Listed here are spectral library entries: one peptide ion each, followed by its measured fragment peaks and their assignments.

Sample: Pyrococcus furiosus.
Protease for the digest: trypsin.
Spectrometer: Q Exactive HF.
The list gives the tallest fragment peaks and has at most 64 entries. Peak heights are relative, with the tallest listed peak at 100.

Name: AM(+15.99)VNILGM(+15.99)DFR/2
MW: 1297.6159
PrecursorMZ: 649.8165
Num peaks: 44
110.071 4
120.046 13
123.081 5
126.779 5
127.087 7
129.102 9
129.617 5
130.087 5
133.065 20
136.076 6
137.329 4
138.055 100
155.081 10 b2-CH4SO
158.599 5
165.054 6
175.119 10 y1
179.717 4
185.165 40
202.053 49
206.579 79
214.120 7
219.082 78 b2
252.005 7
282.018 12
282.492 5
316.114 10
322.188 63 y2
329.159 10
342.537 5
343.174 9
423.218 9
432.192 8 b4
484.120 6
571.950 4
577.270 15 y5-CH4SO
641.270 20 y5
690.359 36 y6-CH4SO
754.356 22 y6
767.787 5
803.437 10 y7-CH4SO
917.480 26 y8-CH4SO
981.485 7 y8
1016.550 23 y9-CH4SO
1085.465 6
Chance of being right: 99%

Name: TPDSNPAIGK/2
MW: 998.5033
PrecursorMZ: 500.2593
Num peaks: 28
118.518 6
120.081 11
126.091 10
129.102 62 y1-H2O
130.087 9 y1-NH3
143.118 7
147.113 11 y1
150.370 6
154.086 15
159.114 9
171.113 17 a2
185.091 7
186.124 8 y2-H2O
187.108 7 y2-NH3
204.134 50 y2
206.690 100
213.086 19
225.161 10
235.044 7
317.218 8 y3
354.203 9
449.736 31 y9++
485.306 15 y5
569.517 7
644.337 7
686.381 9 y7
801.402 16 y8
837.869 7
Chance of being right: 99%

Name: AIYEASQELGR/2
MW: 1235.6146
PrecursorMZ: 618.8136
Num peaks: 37
110.072 9
120.081 4
129.103 100
130.086 3
136.076 76 Y immonium
147.098 19
157.134 41 a2
163.944 3
175.119 18 y1
176.985 4
185.129 18 b2
206.701 51
217.135 8
218.917 3
227.101 5
232.140 5 y2
242.186 7
245.129 13
263.137 5
265.118 15
293.112 18
294.180 7
345.227 4 y3
373.223 6
391.234 83
474.269 4 y4
561.796 5
566.426 4
587.352 21
689.354 16 y6
702.377 14
760.394 41 y7
831.419 12
889.432 18 y8
994.478 22
1052.497 19 y9
1088.502 4
Chance of being right: 99%